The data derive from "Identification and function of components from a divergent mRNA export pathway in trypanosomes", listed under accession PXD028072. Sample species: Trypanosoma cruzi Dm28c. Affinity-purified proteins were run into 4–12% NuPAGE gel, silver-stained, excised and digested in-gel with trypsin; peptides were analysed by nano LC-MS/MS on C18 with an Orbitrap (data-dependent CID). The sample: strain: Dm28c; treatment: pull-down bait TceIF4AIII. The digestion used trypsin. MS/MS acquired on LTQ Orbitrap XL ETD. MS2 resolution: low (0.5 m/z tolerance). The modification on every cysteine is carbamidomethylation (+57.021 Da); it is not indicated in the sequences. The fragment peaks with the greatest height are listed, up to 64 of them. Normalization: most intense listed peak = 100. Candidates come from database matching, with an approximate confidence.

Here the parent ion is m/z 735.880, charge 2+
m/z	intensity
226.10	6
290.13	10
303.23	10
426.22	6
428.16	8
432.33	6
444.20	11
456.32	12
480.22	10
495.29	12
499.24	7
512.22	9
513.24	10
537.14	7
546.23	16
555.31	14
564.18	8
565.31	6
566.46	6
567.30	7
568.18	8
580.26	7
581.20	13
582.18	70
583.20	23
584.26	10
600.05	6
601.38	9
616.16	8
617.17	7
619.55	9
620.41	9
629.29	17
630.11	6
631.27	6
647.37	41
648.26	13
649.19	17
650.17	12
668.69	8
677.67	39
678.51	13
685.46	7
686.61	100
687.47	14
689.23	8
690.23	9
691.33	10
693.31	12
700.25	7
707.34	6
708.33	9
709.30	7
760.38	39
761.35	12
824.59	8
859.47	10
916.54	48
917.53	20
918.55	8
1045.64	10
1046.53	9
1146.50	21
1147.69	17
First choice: VPQTEGVITNEQR - 0.99
Modifications: none; Theoretical neutral mass: 1469.7474 Da; Share of listed intensity explained: 46%; Cleavages seen: 10 of 12; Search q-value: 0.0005; Protein: Beta propeller protein (TCDM_10706, V5D2J8); Location: 65-77; Neutral mass: 1469.745 Da
Identified fragments: 303.23: y2; 426.22: b4; 432.33: y3; 546.23: y4; 555.31: b5; 629.29: y5-H2O; 630.11: y5-H2O M+1; 647.37: y5; 648.26: y5 M+1; 686.61: y12++; 693.31: b7-H2O; 760.38: y6; 761.35: y6 M+1; 824.59: b8; 859.47: y7; 916.54: y8; 917.53: y8 M+1; 1045.64: y9; 1146.50: y10; 1147.69: y10 M+1